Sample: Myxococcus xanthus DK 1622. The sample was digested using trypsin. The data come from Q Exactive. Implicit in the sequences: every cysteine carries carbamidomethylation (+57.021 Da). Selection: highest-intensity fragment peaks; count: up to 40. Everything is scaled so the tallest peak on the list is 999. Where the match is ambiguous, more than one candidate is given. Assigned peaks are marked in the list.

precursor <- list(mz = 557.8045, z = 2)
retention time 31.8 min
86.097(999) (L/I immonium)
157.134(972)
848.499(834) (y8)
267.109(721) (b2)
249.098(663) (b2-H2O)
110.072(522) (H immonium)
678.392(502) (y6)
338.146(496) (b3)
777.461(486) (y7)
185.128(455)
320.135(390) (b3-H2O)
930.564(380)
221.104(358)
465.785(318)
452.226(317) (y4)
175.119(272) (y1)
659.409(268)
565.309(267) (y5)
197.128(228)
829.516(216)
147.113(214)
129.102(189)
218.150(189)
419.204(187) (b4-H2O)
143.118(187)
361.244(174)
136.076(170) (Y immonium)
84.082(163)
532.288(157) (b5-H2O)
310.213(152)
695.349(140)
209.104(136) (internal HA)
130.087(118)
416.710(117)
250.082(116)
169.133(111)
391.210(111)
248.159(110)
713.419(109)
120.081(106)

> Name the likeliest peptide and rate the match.
EHAVLIGYGR, 99%